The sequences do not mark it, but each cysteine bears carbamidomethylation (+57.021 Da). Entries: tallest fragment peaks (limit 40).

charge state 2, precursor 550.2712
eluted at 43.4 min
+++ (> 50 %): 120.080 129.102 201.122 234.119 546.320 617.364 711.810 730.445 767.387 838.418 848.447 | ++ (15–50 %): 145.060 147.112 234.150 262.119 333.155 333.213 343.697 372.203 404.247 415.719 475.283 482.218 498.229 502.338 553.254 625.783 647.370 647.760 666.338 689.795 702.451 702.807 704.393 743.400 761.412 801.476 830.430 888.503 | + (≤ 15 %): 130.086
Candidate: NFATLAFCR
Certainty: firm
Other candidates: none
Chemical formula: C49H74N14O13S
Calculated monoisotopic mass: 1098.5280 Da
Matched intensity: 21%
Backbone bonds with an ion: 5 of 8
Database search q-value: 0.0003
Residues whose order the peaks leave open: N1-F2, F7-R9
Assigned peaks:
* 838.42 = y(7)
* 767.39 = y(6)
* 120.08 = F immonium
* 553.25 = y(4)
* 262.12 = b(2)
* 666.34 = y(5)
* 333.16 = b(3)
* 482.22 = y(3)

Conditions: The sample material stems from Caenorhabditis elegans. Sample conditions: material: embryos; treatment: heat stress (26 °C); extract: GFP-Trap immunoprecipitation. The digestion used trypsin. MS2 spectra: HCD, acquired on Orbitrap Exploris 480.